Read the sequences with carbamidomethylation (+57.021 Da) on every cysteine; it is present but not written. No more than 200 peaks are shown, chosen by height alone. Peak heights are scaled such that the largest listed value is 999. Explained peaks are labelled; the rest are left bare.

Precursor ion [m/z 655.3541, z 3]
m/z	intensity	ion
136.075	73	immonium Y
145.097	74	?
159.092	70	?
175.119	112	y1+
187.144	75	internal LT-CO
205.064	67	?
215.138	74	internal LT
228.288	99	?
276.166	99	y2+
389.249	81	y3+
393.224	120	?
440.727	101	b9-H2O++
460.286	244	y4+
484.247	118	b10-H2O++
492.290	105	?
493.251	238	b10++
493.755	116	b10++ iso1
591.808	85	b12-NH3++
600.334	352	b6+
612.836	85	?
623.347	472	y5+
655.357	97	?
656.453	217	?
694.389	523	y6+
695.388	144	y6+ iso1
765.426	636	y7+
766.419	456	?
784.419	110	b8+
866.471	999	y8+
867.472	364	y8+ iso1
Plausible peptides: {"SGVKIDPSNSLTAAYALTR": "99%"}
Modifications: none; Formula: C85H142N24O29; Calculated monoisotopic mass: 1963.0375 Da; Mass error: +1.5 ppm; Intensity explained: 78%; Backbone bonds with an ion: 11 of 18; Protein match: NAD-specific glutamate dehydrogenase GdhZ (gdhZ, A0A0H3C571); Order not fixed by the main ion series: S1-D6, P7-S8, N9-S10

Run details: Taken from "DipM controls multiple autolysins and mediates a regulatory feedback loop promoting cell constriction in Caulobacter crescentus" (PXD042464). Sample: Caulobacter vibrioides. Experimental condition: strain: NA1000 derivative; material: cells; extract: anti-FLAG co-immunoprecipitation after formaldehyde crosslinking. The digest was prepared with trypsin. Data were collected with HCD fragmentation on Q Exactive Plus.